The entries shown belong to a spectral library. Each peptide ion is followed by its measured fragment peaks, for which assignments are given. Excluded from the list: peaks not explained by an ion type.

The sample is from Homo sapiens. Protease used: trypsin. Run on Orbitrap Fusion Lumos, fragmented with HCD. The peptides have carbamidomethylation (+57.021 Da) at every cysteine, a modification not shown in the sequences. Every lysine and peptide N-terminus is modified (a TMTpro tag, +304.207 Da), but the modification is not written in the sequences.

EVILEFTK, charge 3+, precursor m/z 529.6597
mz:120.081, relInt:65.8, assignment:immonium F; mz:221.128, relInt:7.2, assignment:internal FT-28;
mz:231.112, relInt:4.8, assignment:internal FT-18; mz:243.134, relInt:11.2, assignment:internal LE;
mz:249.123, relInt:9.9, assignment:internal FT; mz:276.687, relInt:5.4, assignment:y2^2;
mz:305.214, relInt:8.5, assignment:whole tag; mz:434.257, relInt:30.2, assignment:b1;
mz:451.320, relInt:88.6, assignment:y1; mz:505.330, relInt:5.5, assignment:a2;
mz:533.326, relInt:73.1, assignment:b2; mz:552.367, relInt:59.7, assignment:y2;
mz:618.415, relInt:7.7, assignment:a3; mz:646.410, relInt:100.0, assignment:b3;
mz:681.425, relInt:7.8, assignment:y3-18; mz:699.436, relInt:27.6, assignment:y3;
mz:759.493, relInt:34.1, assignment:b4; mz:810.468, relInt:7.9, assignment:y4-18;
mz:828.478, relInt:8.9, assignment:y4; mz:888.536, relInt:35.1, assignment:b5
Match probability: 99%

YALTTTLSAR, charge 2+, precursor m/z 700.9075
mz:158.093, relInt:14.6, assignment:y1-17; mz:175.119, relInt:80.0, assignment:y1;
mz:229.130, relInt:12.7, assignment:y2-17; mz:246.156, relInt:10.1, assignment:y2;
mz:305.215, relInt:24.1, assignment:whole tag; mz:316.162, relInt:24.2, assignment:y3-17;
mz:333.188, relInt:11.2, assignment:y3; mz:440.284, relInt:27.5, assignment:a1;
mz:446.271, relInt:15.4, assignment:y4; mz:468.279, relInt:60.4, assignment:b1;
mz:539.316, relInt:35.6, assignment:b2; mz:547.321, relInt:12.2, assignment:y5;
mz:648.368, relInt:13.1, assignment:y6; mz:652.400, relInt:50.4, assignment:b3;
mz:691.904, relInt:32.9, assignment:parent-18^2; mz:749.415, relInt:37.6, assignment:y7;
mz:753.447, relInt:34.3, assignment:b4; mz:836.485, relInt:18.9, assignment:b5-18;
mz:854.496, relInt:19.6, assignment:b5; mz:862.499, relInt:34.4, assignment:y8;
mz:933.537, relInt:100.0, assignment:y9; mz:937.532, relInt:34.3, assignment:b6-18;
mz:955.543, relInt:29.7, assignment:b6; mz:1050.617, relInt:13.5, assignment:b7-18;
mz:1068.628, relInt:9.5, assignment:b7; mz:1137.648, relInt:8.8, assignment:b8-18;
mz:1155.659, relInt:9.5, assignment:b8; mz:1208.684, relInt:9.4, assignment:b9-18
Match probability: 99%